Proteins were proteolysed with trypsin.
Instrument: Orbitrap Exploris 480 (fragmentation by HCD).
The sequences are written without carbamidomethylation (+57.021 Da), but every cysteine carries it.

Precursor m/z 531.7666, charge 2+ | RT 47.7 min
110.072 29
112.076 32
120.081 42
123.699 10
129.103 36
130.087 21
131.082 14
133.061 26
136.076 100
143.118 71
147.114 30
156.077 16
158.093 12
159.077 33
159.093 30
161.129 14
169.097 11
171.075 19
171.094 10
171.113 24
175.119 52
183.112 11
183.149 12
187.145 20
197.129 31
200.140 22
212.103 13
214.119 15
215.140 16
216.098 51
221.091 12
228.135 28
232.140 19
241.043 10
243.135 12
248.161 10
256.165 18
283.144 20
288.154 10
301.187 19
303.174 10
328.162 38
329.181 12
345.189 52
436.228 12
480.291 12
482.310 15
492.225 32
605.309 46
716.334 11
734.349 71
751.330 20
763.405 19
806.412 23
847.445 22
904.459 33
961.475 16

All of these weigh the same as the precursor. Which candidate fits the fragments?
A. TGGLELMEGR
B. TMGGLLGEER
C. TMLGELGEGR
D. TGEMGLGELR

A, i.e. TGGLELMEGR. For the b and y ions, the match counts are 11 for A, 2 for B, 3 for C and 4 for D.

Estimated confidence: firm
Annotated peaks: {"131.082": "a2", "158.093": "y1-NH3", "159.077": "b2", "175.119": "y1", "216.098": "b3", "228.135": "GGL internal", "232.140": "y2", "301.187": "a4", "329.181": "b4", "492.225": "y4", "605.309": "y5", "716.334": "y6-H2O", "734.349": "y6", "847.445": "y7", "904.459": "y8", "961.475": "y9"}